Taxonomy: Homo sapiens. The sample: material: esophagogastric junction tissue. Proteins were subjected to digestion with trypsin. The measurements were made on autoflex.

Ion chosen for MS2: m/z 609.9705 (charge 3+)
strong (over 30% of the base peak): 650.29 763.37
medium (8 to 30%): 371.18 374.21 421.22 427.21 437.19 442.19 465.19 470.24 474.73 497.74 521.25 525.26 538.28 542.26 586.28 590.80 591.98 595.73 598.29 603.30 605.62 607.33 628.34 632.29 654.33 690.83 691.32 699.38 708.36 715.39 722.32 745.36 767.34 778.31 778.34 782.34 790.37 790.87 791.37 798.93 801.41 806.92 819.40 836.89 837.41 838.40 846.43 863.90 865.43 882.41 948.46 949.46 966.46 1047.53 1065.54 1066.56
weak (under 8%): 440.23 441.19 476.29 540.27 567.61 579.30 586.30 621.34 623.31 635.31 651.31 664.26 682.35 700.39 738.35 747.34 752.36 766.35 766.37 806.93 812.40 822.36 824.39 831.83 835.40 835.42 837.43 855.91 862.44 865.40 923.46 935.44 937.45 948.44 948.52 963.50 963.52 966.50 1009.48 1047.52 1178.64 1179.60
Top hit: LDTHPAMVTVLEM[+15.9949]GAAR
Conf.: 99%
Other candidates: nothing close
Modified residues: oxidation on M13
Elemental formula: C77H130N22O25S2
Matched intensity: 38%
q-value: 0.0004
Protein: Heat shock protein 75 kDa, mitochondrial (TRAP1, Q12931)
Position in protein: 603-619
Matched peaks:
mz,ion
374.21,y4
437.19,int HPAM
474.73,b9-H2O(2+)
521.25,y5
632.29,y6-H2O
635.31,b6
650.29,y6
654.33,b12(2+)
699.38,y7-CH4SO
738.35,a7
745.36,y7-H2O
747.34,b14-H2O(2+)
763.37,y7
766.35,b7
862.44,y8
865.43,b8
948.46,b9-H2O
949.46,b9-H2O 13C
963.50,y9
966.46,b9
1047.53,b10-H2O
1065.54,b10
1178.64,b11